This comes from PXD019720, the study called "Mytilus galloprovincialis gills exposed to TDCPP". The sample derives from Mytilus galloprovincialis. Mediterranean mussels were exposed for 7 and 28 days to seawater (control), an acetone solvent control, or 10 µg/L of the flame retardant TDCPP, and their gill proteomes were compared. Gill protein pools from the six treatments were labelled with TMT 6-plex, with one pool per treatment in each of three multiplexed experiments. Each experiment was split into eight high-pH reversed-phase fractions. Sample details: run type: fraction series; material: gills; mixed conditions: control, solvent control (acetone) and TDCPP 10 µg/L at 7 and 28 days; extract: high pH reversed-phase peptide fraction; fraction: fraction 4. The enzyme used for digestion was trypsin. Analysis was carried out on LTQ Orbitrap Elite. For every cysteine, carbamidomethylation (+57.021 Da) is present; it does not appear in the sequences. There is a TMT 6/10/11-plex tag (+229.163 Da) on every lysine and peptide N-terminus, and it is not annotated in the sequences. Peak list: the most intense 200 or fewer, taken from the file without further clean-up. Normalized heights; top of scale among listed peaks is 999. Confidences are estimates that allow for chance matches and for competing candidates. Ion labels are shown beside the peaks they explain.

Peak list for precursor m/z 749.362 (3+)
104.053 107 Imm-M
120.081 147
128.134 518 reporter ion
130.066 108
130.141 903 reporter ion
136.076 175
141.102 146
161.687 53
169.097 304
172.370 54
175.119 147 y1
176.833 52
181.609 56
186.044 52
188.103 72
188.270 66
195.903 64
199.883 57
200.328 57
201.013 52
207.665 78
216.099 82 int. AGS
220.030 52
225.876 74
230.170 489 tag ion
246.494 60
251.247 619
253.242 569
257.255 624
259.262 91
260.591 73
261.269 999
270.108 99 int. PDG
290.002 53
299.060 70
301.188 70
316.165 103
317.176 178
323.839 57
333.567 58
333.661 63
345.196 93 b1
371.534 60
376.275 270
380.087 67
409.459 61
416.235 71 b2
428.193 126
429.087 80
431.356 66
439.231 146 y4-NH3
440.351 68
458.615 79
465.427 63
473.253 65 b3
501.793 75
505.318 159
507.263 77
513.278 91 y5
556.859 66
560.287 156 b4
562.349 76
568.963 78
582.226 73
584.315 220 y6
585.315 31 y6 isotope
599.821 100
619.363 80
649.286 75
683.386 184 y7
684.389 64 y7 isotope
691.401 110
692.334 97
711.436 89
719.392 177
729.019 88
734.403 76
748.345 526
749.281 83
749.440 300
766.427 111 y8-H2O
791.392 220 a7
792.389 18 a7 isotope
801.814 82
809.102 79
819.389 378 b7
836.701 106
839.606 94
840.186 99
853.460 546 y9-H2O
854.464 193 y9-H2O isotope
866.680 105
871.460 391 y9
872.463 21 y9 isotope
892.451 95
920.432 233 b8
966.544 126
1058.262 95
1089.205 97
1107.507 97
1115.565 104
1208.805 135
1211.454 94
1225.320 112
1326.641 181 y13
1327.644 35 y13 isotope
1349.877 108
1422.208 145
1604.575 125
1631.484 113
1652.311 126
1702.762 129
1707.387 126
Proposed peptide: DAGSMGATPDGWSTVAGPPSR
Certainty: 0.99
PTMs: only the fixed ones | Molecular formula: C92[13C]4H149N26[15N]O33S | Theoretical neutral mass: 2245.0636 Da | Intensity explained: 34% | Bonds covered: 11 of 20 | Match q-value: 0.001